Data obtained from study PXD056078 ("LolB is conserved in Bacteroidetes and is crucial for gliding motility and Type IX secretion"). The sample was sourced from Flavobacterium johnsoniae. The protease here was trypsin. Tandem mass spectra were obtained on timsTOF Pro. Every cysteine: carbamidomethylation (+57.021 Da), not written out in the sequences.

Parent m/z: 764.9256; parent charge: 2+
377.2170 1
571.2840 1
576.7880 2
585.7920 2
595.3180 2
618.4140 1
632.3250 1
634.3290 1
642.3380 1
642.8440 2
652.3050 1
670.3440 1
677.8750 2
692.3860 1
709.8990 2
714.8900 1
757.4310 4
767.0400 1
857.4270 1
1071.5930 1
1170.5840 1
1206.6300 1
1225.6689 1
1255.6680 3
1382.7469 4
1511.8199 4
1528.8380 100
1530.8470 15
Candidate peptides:
1. FRPGHFNGVGTIVK [90%]
Molecular formula: C71H109N21O17 | Calculated monoisotopic mass: 1527.8310 Da | Error: +3.7 ppm | Share of listed intensity explained: 72% | From protein: Pantothenate synthetase (panC, A0A1M5R6N5) | Location: 132-145 | Species: Flavobacterium johnsoniae | Measured neutral mass: 1527.837 Da | Order taken from the database: F1-R2, P3-G4, F6-T11
Peaks accounted for: b11-H2O 2+ at 576.7880, b11 2+ at 585.7920, b5 at 595.3180, b12 2+ at 642.3380, y10 at 1071.5930, b11 at 1170.5840, y12 at 1225.6689, b13 at 1382.7469, p at 1528.8380